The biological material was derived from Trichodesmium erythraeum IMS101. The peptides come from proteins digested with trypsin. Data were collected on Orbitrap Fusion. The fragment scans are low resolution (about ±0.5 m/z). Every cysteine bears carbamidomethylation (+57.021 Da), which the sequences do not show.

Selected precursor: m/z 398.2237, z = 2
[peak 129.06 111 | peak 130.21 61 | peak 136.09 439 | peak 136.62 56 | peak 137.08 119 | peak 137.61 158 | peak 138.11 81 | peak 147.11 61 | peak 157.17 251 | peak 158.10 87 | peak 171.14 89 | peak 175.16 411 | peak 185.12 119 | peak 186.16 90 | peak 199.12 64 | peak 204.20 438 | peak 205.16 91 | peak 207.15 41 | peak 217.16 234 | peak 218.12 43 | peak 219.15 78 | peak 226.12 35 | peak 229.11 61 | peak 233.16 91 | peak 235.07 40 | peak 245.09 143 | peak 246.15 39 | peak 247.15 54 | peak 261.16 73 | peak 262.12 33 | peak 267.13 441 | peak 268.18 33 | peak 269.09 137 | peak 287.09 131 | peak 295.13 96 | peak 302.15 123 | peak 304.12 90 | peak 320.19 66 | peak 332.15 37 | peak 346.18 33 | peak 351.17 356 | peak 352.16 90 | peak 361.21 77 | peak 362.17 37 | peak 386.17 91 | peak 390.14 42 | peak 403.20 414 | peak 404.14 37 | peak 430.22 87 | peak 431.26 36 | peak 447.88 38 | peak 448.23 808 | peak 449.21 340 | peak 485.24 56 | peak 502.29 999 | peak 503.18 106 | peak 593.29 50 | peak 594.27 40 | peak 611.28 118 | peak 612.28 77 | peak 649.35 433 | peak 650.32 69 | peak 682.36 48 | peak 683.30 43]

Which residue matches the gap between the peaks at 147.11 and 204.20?
Observed difference: 57.09. Matching residue: glycine (G). Residue mass: 57.02.

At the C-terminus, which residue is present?
Lysine [K].

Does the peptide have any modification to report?
No.

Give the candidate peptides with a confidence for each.
IAYPFGK (prob. 99%)

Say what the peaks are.
- 129.06: y1-H2O
- 136.09: immonium Y
- 147.11: y1
- 157.17: a2
- 185.12: b2
- 204.20: y2
- 320.19: a3
- 351.17: y3
- 352.16: y3 13C
- 430.22: y4-H2O
- 448.23: y4
- 449.21: y4 13C
- 593.29: y5-H2O
- 611.28: y5
- 649.35: b6
- 650.32: b6 13C
- 682.36: y6